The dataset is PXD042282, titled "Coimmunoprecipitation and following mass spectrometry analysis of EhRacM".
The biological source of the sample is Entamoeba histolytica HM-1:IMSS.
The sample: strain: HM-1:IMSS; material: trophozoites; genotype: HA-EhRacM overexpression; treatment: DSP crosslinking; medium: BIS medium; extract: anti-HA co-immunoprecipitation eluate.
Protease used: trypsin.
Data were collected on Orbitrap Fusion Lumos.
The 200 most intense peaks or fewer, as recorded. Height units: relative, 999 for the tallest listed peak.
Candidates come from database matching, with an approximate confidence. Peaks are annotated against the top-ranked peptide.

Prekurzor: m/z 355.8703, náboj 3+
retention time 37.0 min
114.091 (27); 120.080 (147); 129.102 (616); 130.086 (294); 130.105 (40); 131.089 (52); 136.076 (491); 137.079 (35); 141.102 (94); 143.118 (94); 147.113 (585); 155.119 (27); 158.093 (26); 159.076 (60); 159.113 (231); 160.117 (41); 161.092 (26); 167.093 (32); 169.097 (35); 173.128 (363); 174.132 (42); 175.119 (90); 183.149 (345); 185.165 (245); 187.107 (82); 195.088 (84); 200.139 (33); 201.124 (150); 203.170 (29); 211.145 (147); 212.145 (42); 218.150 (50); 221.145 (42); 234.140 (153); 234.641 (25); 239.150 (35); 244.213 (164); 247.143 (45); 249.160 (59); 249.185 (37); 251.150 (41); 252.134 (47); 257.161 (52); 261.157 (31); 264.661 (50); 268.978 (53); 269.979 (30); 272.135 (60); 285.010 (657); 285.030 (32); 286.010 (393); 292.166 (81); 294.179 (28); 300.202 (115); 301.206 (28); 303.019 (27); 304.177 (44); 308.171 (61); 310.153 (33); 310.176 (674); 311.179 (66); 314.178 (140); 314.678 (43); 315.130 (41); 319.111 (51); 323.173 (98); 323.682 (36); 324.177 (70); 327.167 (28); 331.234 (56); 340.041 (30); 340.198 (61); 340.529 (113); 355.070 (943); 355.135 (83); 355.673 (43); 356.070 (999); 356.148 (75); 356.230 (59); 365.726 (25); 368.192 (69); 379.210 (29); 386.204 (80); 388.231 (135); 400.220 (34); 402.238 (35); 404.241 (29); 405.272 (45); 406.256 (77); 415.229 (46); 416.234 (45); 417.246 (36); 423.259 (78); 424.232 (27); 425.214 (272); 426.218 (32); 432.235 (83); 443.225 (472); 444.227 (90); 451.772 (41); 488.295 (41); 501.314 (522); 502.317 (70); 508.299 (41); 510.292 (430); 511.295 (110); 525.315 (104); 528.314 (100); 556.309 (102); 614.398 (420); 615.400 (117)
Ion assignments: 120.080 (b3-H2O++); 129.102 (y1-H2O); 130.086 (y1-NH3); 130.105 (y1-H2O M+1); 131.089 (y1-NH3 M+1); 136.076 (Y immonium); 137.079 (Y immonium M+1); 147.113 (y1); 169.097 (b2-NH3); 239.150 (b3-H2O); 257.161 (b3); 292.166 (y2-H2O); 310.176 (y2); 311.179 (y2 M+1); 315.130 (int. GAEG); 368.192 (b4-H2O); 386.204 (b4); 415.229 (a5); 423.259 (y3); 425.214 (b5-H2O); 426.218 (b5-H2O M+1); 443.225 (b5); 444.227 (b5 M+1); 510.292 (y4); 511.295 (y4 M+1); 528.314 (a6); 556.309 (b6)
Shortlist:
#1 KGAEGISIYK - firm, 99%
Chemical formula: C48H80N12O15
Calculated mass: 1064.5866 Da
Mass error: +2.3 ppm
Cleavages seen: 7 of 9
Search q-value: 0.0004
Protein match: Profilin-1 (EHI_176140, P49230)
Protein positions: 85-94
Protein's organism: Entamoeba histolytica